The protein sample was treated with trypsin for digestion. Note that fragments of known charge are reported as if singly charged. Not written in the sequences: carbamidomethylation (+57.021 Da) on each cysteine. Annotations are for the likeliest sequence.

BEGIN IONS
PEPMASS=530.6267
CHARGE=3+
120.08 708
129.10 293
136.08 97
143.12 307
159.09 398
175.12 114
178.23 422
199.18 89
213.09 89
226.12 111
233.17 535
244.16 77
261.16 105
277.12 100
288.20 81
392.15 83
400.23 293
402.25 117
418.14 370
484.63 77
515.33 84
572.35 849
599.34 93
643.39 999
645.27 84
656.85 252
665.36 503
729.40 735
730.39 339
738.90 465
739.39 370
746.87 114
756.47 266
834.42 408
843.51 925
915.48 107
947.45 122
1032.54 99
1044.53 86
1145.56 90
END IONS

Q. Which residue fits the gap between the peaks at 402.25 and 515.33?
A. They sit 113.08 apart, and that matches leucine or isoleucine (L/I) (residue mass 113.08).

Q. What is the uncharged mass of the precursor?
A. Take the m/z, subtract 1.00728, multiply what remains by 3, and you get 1588.858 Da.

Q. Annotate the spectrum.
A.
ion	m/z
y1 +R	175.12
y2 +L	288.20
y3 +N	402.25
y4 +L	515.33
y5 +G	572.35
y6 +A	643.39
y7 +L	756.47
y8 +S	843.51
y12^2	665.36
y13^2 +F	738.90
b2 +LF	261.16
y11-NH3^2	599.34
y12-NH3^2	656.85
y13-NH3^2	730.39
a2	233.17
imm F	120.08

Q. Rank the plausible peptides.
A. LFDENKSLAGLNLR (confidence 0.99)